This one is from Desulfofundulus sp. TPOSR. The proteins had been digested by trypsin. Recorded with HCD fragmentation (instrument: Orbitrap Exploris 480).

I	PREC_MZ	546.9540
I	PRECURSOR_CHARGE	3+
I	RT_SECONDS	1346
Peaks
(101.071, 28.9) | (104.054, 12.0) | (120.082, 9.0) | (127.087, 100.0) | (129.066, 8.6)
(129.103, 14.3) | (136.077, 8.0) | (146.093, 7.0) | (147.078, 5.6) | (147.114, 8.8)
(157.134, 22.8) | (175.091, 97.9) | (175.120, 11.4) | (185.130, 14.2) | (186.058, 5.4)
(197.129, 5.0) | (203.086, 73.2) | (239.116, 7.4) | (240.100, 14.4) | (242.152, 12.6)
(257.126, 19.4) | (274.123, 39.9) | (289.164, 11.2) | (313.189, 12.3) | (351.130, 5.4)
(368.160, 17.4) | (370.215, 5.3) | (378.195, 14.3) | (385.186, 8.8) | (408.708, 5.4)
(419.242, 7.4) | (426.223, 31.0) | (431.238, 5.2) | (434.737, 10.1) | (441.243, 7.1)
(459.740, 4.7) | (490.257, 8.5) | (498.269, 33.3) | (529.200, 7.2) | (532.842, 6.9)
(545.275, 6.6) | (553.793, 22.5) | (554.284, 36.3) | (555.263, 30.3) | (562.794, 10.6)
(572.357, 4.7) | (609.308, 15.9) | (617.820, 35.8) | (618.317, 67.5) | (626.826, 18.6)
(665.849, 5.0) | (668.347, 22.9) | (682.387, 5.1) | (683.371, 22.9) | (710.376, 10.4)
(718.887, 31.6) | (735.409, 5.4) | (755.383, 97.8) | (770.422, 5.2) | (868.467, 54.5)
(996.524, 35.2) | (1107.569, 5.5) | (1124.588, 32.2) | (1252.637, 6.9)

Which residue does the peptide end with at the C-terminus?
R, arginine.

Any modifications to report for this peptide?
No, none.

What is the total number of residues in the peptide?
The peptide has 14 residues.

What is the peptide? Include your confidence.
AMALQQQISLEHNR
Chance of being right: 0.99
Could also be: -

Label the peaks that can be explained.
101.071 -> immonium Q, 104.054 -> immonium M, 157.134 -> internal AL-CO, 175.091 -> a2, 175.120 -> y1, 185.130 -> internal AL, 203.086 -> b2, 242.152 -> internal LQ, 257.126 -> internal QQ, 274.123 -> b3, 289.164 -> y2, 313.189 -> internal ALQ, 378.195 -> y6^2, 385.186 -> internal QQQ, 426.223 -> y3, 434.737 -> y7^2, 490.257 -> y8-NH3^2, 498.269 -> internal LQQQ, 553.793 -> y9-H2O^2, 554.284 -> y9-NH3^2, 555.263 -> y4, 562.794 -> y9^2, 617.820 -> y10-H2O^2, 618.317 -> y10-NH3^2, 626.826 -> y10^2, 668.347 -> y5, 683.371 -> y11^2, 710.376 -> y12-NH3^2, 718.887 -> y12^2, 755.383 -> y6, 868.467 -> y7, 996.524 -> y8, 1107.569 -> y9-NH3, 1124.588 -> y9, 1252.637 -> y10

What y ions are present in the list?
y1, y2, y3, y4, y5, y6, y7, y8, y9, y10, y11 and y12.

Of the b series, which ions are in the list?
b2 and b3.